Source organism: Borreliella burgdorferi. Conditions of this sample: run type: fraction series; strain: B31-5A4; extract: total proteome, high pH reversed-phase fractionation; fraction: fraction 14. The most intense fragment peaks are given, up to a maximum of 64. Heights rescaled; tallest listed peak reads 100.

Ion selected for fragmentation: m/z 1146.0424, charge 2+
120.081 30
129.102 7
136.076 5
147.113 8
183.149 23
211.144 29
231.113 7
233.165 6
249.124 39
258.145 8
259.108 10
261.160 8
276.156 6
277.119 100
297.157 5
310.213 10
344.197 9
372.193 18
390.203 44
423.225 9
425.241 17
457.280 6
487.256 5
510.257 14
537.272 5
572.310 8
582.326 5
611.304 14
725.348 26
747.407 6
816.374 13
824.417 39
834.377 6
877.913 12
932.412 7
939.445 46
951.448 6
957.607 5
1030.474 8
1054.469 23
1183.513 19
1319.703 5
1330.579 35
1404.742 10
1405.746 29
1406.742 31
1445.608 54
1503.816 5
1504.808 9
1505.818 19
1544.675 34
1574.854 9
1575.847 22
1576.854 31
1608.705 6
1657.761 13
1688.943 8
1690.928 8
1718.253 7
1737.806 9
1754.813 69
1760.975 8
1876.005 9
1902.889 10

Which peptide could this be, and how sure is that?
EFLFPLVDFEDN[+0.9840]VNTSFEK - 0.99

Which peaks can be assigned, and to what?
120.081 -> imm. F, 129.102 -> y1-H2O, 147.113 -> y1, 183.149 -> int. PL-CO, 211.144 -> int. PL, 233.165 -> int. FL-CO, 249.124 -> a2, 258.145 -> y2-H2O, 259.108 -> b2-H2O, 261.160 -> int. FL, 276.156 -> y2, 277.119 -> b2, 310.213 -> int. PLV, 372.193 -> b3-H2O, 390.203 -> b3, 423.225 -> y3, 425.241 -> int. PLVD, 457.280 -> int. FPLV, 510.257 -> y4, 537.272 -> b4, 572.310 -> int. PLVDF, 611.304 -> y5, 725.348 -> y6, 747.407 -> b6, 824.417 -> y7, 877.913 -> y15++, 939.445 -> y8, 951.448 -> y16++, 1054.469 -> y9, 1183.513 -> y10, 1330.579 -> y11, 1445.608 -> y12, 1544.675 -> y13, 1657.761 -> y14, 1754.813 -> y15

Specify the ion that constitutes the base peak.
m/z 277.119: b2, the first 2 residues (EF), charge 1+.